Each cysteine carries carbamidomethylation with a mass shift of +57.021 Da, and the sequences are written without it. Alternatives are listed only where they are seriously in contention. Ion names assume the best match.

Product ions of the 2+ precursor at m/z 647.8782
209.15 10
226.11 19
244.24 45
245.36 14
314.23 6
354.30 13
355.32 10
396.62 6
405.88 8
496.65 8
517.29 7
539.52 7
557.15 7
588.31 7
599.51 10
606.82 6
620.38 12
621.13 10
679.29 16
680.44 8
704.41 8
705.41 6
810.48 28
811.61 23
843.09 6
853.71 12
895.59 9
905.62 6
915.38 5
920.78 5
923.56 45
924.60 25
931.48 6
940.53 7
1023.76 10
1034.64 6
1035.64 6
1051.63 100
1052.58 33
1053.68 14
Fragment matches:
- 244.24: y(2) +PK
- 853.71: y(8)
- 539.52: b(5)
- 810.48: b(8) +ASL
- 405.88: b(8)²⁺
- 923.56: b(9) +L
- 1051.63: b(10) +Q
- 354.30: y(3)-H2O
- 905.62: b(9)-H2O
- 1034.64: b(10)-NH3
- 895.59: a(9)
- 226.11: y(2)-H2O or a(2)
- 924.60: b(9)+i
- 1052.58: b(10)+i
First choice: RPSTPASLLQPK (fairly high, 90%)
Modified residues: none | Chemical formula: C57H99N17O17 | Calculated mass: 1293.7405 Da | Precursor mass error: +1.1 ppm | Share of listed intensity explained: 61% | Cleavages seen: 5 of 11 | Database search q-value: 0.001 | Neutral mass: 1293.742 Da

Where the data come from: This one is from Sus scrofa domesticus. SDS protein extraction, SDS-PAGE (4-20%) cut into 20 bands, in-gel digestion, C18 zip-tip cleanup; nanoLC (PepMap C18 50 cm, 90 min gradient) on LTQ Orbitrap Velos, positive DDA top-20 CID. Recorded for this sample: strain: Pietrain; material: ejaculated spermatozoa; health: mature fertile; fraction: gel band 16; extract: SDS extraction, SDS-PAGE in-gel tryptic digest. Digested with trypsin. How were the spectra acquired? On LTQ Orbitrap Velos, using CID. Fragment m/z values are accurate only to about 0.5.